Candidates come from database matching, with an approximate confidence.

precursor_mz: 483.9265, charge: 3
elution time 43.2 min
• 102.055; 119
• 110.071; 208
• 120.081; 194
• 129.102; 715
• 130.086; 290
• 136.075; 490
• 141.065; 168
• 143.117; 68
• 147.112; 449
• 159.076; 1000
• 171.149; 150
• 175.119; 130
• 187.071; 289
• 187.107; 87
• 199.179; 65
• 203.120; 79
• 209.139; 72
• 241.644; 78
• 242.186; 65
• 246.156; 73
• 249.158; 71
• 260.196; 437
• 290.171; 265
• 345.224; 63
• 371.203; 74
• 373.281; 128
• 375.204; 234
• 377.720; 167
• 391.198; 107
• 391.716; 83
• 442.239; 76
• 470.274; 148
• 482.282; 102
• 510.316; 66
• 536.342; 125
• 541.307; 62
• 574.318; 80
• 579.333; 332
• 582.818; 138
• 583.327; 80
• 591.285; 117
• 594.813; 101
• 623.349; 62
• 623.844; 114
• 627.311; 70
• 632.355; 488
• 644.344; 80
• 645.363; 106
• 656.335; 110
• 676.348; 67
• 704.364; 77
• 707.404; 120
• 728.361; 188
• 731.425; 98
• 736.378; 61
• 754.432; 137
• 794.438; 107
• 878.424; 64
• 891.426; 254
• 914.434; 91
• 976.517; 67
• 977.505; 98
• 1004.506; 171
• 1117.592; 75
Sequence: DAVRVDSGNYILK
Confidence: 99%
Modified residues: none
Calculated monoisotopic mass: 1448.7623 Da
Intensity explained: 54%
Backbone bonds with an ion: 10 of 12
Protein's organism: Mus musculus
Order not fixed by the main ion series: D1-A2, G8-N9
Ion assignments: 147.112 [y1 +K] | 260.196 [y2 +L] | 373.281 [y3 +I] | 536.342 [y4 +Y] | 707.404 [y6 +GN] | 794.438 [y7 +S] | 582.818 [y10++ +RVD] | 632.355 [y11++ +V] | 187.071 [b2 +DA] | 442.239 [b4 +VR] | 541.307 [b5 +V] | 656.335 [b6 +D] | 914.434 [b9 +SGN] | 129.102 [y1-H2O] | 130.086 [y1-NH3] | 242.186 [y2-H2O] | 623.349 [y11-H2O++] | 623.844 [y11-NH3++] | 159.076 [a2] | 371.203 [internal-RVD] | 391.198 [internal-NYI] | 470.274 [internal-VRVD] | 136.075 [immonium Y]

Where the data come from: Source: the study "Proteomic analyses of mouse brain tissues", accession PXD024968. The sample material stems from Mus musculus. Proteins were subjected to digestion with trypsin. Tandem mass spectra were obtained on Q Exactive HF by means of HCD fragmentation.